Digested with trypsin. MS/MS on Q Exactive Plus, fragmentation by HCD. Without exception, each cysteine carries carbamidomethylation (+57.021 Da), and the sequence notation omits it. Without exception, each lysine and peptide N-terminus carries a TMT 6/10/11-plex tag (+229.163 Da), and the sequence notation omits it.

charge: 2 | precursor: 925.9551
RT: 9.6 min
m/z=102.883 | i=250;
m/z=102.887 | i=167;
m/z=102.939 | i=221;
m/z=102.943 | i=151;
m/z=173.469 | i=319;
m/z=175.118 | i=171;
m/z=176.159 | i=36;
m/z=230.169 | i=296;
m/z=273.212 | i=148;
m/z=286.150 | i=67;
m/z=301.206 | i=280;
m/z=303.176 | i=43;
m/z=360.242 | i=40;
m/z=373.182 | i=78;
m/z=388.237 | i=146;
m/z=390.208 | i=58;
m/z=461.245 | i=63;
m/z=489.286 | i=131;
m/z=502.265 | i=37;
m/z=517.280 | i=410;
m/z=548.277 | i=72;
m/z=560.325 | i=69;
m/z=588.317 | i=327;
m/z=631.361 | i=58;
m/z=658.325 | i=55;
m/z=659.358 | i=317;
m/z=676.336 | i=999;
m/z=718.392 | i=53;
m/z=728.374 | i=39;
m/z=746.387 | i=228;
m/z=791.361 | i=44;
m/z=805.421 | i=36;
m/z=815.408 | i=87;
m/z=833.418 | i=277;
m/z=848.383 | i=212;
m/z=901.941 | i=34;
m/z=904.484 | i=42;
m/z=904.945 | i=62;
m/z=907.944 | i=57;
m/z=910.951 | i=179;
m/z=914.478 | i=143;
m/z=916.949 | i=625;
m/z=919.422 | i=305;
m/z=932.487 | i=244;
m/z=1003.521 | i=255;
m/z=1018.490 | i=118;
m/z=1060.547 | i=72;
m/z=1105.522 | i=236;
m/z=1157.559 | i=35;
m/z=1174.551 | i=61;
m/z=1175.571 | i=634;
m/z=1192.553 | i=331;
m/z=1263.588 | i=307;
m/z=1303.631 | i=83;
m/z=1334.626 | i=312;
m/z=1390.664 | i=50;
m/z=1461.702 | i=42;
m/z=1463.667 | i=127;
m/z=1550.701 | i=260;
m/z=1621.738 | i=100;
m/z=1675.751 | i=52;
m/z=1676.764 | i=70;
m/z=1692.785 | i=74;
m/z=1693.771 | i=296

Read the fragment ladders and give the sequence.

Precursor m/z = 925.9551, charge = 2+, neutral mass = 1849.896 Da.

Series: y; read from: C-terminus; start: water plus a proton (19.018):
y1 175.118: +156.100 = R
y? 303.176: +128.058 = possibly Q, or A + G
y? 390.208: +87.032 = S
y? 461.245: +71.037 = A
y? 548.277: +87.032 = S
y? 676.336: +128.059 = Q
y? 791.361: +115.025 = D
y? 848.383: +57.022 = G
y? 919.422: +71.039 = A
y? 1018.490: +99.068 = V
y? 1105.522: +87.032 = S
y? 1192.553: +87.031 = S
y? 1263.588: +71.035 = A
y? 1334.626: +71.038 = A
y? 1463.667: +129.041 = E
y? 1550.701: +87.034 = S
Between the last y ion and the whole peptide (MH+): 300.20 = A with the terminal +229.16

In the b series, reading runs from the N-terminus and begins at a proton (1.007):
b1 301.206: +300.199 = A with the terminal +229.16
b2 388.237: +87.031 = S
b3 517.280: +129.043 = E
b4 588.317: +71.037 = A
b5 659.358: +71.041 = A
b6 746.387: +87.029 = S
b7 833.418: +87.031 = S
b8 932.487: +99.069 = V
b9 1003.521: +71.034 = A
b10 1060.547: +57.026 = G
b11 1175.571: +115.024 = D
b12 1303.631: +128.060 = Q
b13 1390.664: +87.033 = S
b14 1461.702: +71.038 = A

The steps fix ASEAASSVAGDQSAS<gap 128.058>R, where a mass stands for residues that they leave open.

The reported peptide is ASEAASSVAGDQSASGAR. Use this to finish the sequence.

The gap of 128.058 is GA, calculated 128.059.
Total: 1849.897 Da calculated, 1849.896 Da from the precursor.

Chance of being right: 99%
What each peak is:
175.118 y1
303.176 y3
390.208 y4
461.245 y5
548.277 y6
676.336 y7
791.361 y8
848.383 y9
919.422 y10
1018.490 y11
1105.522 y12
1192.553 y13
1263.588 y14
1334.626 y15
1463.667 y16
1550.701 y17
301.206 b1
388.237 b2
517.280 b3
588.317 b4
659.358 b5
746.387 b6
833.418 b7
932.487 b8
1003.521 b9
1060.547 b10
1175.571 b11
1303.631 b12
1390.664 b13
1461.702 b14
286.150 y3-NH3
373.182 y4-NH3
658.325 y7-H2O
1174.551 y13-H2O
728.374 b6-H2O
815.408 b7-H2O
914.478 b8-H2O
1157.559 b11-H2O
273.212 a1
360.242 a2
489.286 a3
560.325 a4
631.361 a5
718.392 a6
805.421 a7
916.949 parent-H2O^2
230.169 tag ion